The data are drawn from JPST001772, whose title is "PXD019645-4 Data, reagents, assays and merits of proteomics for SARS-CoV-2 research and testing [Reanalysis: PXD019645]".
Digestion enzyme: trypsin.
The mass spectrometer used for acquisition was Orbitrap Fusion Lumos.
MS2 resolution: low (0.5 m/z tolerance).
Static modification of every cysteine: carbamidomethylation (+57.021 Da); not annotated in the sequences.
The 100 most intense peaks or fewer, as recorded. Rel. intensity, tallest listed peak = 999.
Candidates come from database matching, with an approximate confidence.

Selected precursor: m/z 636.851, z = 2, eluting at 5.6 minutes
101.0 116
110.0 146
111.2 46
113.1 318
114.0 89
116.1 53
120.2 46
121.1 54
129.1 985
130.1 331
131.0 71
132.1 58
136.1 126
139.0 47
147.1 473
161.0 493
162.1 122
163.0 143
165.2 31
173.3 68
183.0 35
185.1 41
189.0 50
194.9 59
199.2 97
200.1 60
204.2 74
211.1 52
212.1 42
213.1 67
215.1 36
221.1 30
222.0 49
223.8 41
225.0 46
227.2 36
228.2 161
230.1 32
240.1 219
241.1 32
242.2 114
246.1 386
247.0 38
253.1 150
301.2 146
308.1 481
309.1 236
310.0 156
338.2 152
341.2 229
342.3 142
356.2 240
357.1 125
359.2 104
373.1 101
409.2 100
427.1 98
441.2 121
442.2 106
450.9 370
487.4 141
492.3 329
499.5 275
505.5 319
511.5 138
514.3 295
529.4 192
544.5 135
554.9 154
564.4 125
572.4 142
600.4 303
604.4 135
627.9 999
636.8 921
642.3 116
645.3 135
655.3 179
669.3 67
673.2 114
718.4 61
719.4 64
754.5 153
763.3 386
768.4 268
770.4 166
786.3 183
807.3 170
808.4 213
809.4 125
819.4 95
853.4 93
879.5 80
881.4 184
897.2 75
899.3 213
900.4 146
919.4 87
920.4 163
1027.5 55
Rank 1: EKDHYLLQVK
Reliability: 0.98
Lower-ranked matches: none
Modifications: none
Chemical formula: C58H93N15O17
Theoretical neutral mass: 1271.6874 Da
Matched intensity: 38%
Cleavages seen: 8 of 9
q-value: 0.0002
Precursor neutral mass: 1271.687 Da
Stretches of unproven order: K2-D3
Assignments:
m/z 627.9: p-H2O^2
m/z 129.1: y1-H2O
m/z 147.1: y1
m/z 246.1: y2
m/z 763.3: y6
m/z 450.9: y7^2
m/z 492.3: b4-H2O
m/z 600.4: y5
m/z 356.2: y3-H2O or b3-NH3
m/z 240.1: b2-H2O
m/z 899.3: b7
m/z 881.4: b7-H2O
m/z 786.3: b6
m/z 655.3: b5-H2O
m/z 228.2: y2-H2O
m/z 110.0: imm(H)
m/z 572.4: y9^2
m/z 487.4: y4
m/z 136.1: imm(Y)
m/z 673.2: b5
m/z 373.1: b3
m/z 1027.5: b8
m/z 230.1: a2